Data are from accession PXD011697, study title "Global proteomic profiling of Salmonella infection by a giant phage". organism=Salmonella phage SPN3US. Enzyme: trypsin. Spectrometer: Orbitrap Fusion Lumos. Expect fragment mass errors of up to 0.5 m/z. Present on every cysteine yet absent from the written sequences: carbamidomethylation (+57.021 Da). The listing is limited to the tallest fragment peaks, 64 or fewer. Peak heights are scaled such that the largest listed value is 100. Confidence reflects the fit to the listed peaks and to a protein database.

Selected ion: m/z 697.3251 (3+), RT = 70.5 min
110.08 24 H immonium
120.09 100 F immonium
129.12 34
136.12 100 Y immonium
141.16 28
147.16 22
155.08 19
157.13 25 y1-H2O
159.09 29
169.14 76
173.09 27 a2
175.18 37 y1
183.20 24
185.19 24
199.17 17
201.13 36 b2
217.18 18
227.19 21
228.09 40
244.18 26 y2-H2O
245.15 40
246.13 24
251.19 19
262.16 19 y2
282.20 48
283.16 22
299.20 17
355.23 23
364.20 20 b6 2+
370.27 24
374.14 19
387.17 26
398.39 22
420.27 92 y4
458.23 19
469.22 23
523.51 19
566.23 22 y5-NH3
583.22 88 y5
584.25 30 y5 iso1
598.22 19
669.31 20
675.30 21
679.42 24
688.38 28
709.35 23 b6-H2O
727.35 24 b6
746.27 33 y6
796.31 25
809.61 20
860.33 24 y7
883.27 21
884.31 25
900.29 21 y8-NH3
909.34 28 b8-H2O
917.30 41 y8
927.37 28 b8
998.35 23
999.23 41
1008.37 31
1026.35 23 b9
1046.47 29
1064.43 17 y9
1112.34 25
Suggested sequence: EAFLEHAEVFGNYYGTSR 0.99
Modifications: none
Calculated mass: 2088.9541 Da
Precursor error: -0.3 ppm
Intensity explained: 46%
Backbone bonds with an ion: 11 of 17
Measured neutral mass: 2088.953 Da
Residues the ladder does not order: E1-A2, F3-H6, A7-E8, G15-T16